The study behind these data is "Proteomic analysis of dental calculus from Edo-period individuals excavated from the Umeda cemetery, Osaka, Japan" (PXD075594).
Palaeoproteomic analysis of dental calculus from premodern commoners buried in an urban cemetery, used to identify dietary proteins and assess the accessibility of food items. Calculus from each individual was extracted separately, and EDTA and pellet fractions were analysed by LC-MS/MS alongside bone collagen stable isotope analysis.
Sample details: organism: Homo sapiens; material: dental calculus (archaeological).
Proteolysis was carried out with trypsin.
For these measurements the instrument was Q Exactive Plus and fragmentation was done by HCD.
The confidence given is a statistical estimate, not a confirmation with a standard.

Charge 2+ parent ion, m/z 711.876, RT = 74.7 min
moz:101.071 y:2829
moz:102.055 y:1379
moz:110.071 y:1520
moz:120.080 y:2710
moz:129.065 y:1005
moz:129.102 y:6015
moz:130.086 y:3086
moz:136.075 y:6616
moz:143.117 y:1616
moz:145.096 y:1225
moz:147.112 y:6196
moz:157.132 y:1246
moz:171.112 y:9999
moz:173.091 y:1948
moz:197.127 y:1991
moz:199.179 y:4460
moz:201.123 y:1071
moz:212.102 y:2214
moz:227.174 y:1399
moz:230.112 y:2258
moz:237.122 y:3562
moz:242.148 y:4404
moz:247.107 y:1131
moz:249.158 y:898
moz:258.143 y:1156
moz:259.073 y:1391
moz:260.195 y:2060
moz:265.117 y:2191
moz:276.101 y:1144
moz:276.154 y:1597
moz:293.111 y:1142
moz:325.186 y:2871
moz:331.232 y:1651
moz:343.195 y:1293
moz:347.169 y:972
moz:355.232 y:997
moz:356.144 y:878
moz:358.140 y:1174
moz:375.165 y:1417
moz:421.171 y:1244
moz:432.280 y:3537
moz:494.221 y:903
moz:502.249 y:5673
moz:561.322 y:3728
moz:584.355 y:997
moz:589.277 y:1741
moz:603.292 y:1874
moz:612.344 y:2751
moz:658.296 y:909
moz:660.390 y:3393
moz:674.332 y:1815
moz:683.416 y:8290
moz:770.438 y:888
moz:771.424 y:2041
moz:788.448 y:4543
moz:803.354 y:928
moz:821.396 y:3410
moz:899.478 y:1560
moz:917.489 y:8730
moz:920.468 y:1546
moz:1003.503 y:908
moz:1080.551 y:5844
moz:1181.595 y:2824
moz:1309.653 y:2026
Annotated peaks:
  147.112 y1 +K
  260.195 y2 +I
  331.232 y3 +A
  432.280 y4 +T
  561.322 y5 +E
  660.390 y6 +V
  788.448 y7 +Q
  917.489 y8 +E
  1080.551 y9 +Y
  1181.595 y10 +T
  1309.653 y12 +GA
  171.112 b2 +LG
  242.148 b3 +A
  343.195 b4 +T
  129.102 y1-H2O
  130.086 y1-NH3
  770.438 y7-H2O
  771.424 y7-NH3
  899.478 y8-H2O
  325.186 b4-H2O
  143.117 a2
  129.065 internal GA
  145.096 internal AT-CO
  173.091 internal AT
  212.102 internal GAT-H2O
  230.112 internal GAT
  237.122 internal TY-CO
  247.107 internal TY-H2O
  265.117 internal TY
  293.111 internal YE
  421.171 internal YEQ
  101.071 imm Q
  102.055 imm E
  136.075 imm Y
First choice: LGATYEQVETAIK
How sure: 0.99
Mods: none | Share of listed intensity explained: 65% | Backbone bonds with an ion: 12 of 12 | Order not shown by the fragments: none